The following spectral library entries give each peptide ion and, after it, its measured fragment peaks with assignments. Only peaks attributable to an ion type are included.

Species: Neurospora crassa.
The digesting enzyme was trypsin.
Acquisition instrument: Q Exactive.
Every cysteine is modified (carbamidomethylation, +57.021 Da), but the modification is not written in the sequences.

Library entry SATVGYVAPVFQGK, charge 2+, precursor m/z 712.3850
(101.072 205) imm. Q, (120.081 999) imm. F, (129.103 860) y1-H2O, (130.087 246) y1-NH3, (131.082 358) a2, (136.076 738) imm. Y,
(143.118 156) internal-VA-CO, (147.113 401) y1, (159.077 484) b2, (169.098 216) internal-AP, (169.134 214) internal-PV-CO, (171.113 200) internal-VA,
(173.129 360) internal-TV-CO, (183.113 256) internal-TV-H2O, (197.129 284) internal-PV, (201.124 861) internal-TV, (204.135 205) y2, (242.114 844) b3-H2O,
(260.125 407) b3, (315.168 175) y3-NH3, (320.161 198) internal-VGY, (332.196 170) y3, (479.262 426) y4, (675.386 589) y6,
(746.421 292) y7, (1065.565 167) y10
Confidence: 0.99

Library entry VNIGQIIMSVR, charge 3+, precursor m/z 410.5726
(101.072 138) imm. Q, (104.054 144) imm. M, (112.087 139) imm. R-NH3, (158.093 237) y1-NH3, (175.119 999) y1, (214.118 277) b2,
(299.173 194) internal-IGQ, (361.219 271) y3, (492.260 965) y4, (605.347 208) y5
Confidence: 0.99